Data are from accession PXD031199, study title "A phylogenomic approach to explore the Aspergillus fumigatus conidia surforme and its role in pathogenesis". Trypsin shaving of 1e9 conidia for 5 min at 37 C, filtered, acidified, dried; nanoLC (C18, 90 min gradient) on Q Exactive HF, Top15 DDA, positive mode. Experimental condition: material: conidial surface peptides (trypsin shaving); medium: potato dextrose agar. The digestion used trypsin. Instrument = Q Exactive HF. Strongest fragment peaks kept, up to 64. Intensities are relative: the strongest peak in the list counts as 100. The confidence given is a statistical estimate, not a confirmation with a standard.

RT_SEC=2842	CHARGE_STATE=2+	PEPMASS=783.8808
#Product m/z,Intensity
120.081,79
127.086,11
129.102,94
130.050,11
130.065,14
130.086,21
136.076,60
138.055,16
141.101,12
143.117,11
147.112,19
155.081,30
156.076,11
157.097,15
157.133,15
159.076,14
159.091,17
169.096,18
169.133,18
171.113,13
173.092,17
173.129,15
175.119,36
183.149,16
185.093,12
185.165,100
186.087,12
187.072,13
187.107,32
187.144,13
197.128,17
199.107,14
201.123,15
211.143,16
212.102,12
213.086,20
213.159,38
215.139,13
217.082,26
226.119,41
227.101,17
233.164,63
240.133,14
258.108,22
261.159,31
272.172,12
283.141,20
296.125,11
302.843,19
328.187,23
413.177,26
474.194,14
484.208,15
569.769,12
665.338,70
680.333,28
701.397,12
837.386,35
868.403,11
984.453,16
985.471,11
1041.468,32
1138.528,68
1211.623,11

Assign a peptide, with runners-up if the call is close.
1. VIDTPGFGDYVNNR - 99%

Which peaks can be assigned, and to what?
| m/z | ion |
|---|---|
| 185.165 | a2 |
| 120.081 | imm(F) |
| 665.338 | y5 |
| 1138.528 | y10 |
| 136.076 | imm(Y) |
| 213.159 | b2 |
| 175.119 | y1 |
| 837.386 | y7 |
| 1041.468 | y9 |
| 328.187 | b3 |
| 984.453 | y8 |
| 569.769 | y10^2 |

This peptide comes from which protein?
NADH pyrophosphatase-like rudimentary NUDIX domain family protein (ABL_06461, A0A100IM70, Aspergillus niger), residues 92 to 105; number of other genes with the same peptide: 4.

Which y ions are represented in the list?
y1, y5, y7, y8, y9 and y10.